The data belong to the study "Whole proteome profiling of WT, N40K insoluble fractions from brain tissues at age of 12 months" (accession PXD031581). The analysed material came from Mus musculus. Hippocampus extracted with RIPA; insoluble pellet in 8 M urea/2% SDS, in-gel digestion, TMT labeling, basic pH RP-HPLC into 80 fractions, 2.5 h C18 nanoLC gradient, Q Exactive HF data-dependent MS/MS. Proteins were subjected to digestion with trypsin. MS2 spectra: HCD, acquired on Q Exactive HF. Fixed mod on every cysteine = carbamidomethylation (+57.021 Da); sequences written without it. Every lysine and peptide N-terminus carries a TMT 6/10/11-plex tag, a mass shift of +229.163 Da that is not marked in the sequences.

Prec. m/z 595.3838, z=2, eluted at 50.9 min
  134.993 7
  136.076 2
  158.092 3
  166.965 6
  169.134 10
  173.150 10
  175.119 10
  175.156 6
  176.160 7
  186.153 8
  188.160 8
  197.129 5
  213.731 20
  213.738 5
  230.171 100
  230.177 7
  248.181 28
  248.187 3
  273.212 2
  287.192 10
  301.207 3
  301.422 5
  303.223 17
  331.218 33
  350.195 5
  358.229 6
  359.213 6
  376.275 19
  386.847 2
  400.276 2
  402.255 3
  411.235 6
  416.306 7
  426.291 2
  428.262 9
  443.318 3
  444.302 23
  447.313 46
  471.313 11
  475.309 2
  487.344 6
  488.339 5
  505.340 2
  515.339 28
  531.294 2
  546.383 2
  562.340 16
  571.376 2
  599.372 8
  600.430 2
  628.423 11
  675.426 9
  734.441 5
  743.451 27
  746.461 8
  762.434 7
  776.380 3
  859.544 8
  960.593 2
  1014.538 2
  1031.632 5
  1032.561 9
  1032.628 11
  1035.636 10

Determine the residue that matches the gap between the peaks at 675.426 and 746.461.
Peak-to-peak difference 71.035; matches alanine (A), residue mass 71.037.

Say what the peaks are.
{"cleaved tag": 230.171, "y2": 447.313, "b1": 331.218, "b3": 515.339, "b5": 743.451, "b2": 444.302, "y1": 376.275, "a1": 303.223, "y3": 562.340, "b4": 628.423, "y4": 675.426, "y5": 746.461, "y6": 859.544, "a2": 416.306, "a3": 487.344, "a4": 600.430, "b2-H2O": 426.291}

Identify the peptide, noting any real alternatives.
TLALDAK
ID confidence: confident
Also possible: none

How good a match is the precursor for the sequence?
Using the theoretical m/z of 595.3815, one obtains an error of +3.9 ppm.

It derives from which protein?
Nuclear receptor coactivator 7 (Ncoa7, Q6DFV7), residues 343 to 349.

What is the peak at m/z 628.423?
The ion b4 gives the peak at m/z 628.423; it corresponds to the first 4 residues (TLAL), charge 1+.